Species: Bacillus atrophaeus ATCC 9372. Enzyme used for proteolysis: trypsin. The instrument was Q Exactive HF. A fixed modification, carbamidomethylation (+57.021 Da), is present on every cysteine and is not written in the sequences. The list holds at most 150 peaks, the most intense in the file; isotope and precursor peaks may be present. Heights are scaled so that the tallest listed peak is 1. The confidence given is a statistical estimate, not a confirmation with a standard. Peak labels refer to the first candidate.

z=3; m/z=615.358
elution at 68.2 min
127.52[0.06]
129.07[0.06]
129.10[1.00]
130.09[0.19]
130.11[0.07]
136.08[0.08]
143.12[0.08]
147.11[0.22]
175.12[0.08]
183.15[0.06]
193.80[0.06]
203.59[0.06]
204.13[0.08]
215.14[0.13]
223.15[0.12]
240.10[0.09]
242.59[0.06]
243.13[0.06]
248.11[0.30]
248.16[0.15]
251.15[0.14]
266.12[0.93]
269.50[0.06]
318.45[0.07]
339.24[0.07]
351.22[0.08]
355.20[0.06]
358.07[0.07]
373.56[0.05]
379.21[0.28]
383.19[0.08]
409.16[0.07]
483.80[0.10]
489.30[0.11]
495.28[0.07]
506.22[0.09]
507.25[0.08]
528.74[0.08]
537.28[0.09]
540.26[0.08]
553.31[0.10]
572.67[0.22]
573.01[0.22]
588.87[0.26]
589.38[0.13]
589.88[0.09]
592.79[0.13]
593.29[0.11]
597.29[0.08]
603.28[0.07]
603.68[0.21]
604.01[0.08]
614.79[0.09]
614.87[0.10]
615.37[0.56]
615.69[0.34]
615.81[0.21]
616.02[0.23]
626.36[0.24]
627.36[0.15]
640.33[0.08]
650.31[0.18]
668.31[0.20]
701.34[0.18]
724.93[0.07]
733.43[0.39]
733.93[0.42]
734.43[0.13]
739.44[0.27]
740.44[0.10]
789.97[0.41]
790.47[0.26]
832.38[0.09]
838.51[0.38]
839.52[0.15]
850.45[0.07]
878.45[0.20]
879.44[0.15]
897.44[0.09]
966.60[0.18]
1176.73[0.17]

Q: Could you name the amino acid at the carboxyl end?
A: K, that is, lysine.

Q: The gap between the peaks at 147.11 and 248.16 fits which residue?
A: The residue matching the gap of 101.05 is threonine (T), residue mass 101.05.

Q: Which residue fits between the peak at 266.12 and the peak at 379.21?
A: Gap 113.09: leucine or isoleucine (L/I), residue mass 113.08.

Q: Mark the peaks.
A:
y1-18	129.10
b3	266.12
y13(2+)+i	733.93
y14(2+)	789.97
y13(2+)	733.43
y7	838.51
b3-18	248.11
b4	379.21
y6	739.44
y10(2+)	588.87
y14(2+)+i	790.47
y5	626.36
y15(3+)+i	573.01
y1	147.11
y15(3+)	572.67
b9	878.45
b7	668.31
y1-17	130.09
y8	966.60
b7-18	650.31
y10	1176.73
y2	248.16
y5+i	627.36
y7+i	839.52
int. HI	251.15
y10(2+)+i	589.38
int. LT	215.14
int. HI-28	223.15
y4	489.30
y6+i	740.44
b11(2+)	553.31
b6	537.28
y10(2+)+2i	589.88
a4	351.22
b8(2+)	383.19
y1-18+i	130.11
int. PLK	339.24
b2	129.07

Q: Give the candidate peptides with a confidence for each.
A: GAHIGTMPLKVIHQLTK, probability 99%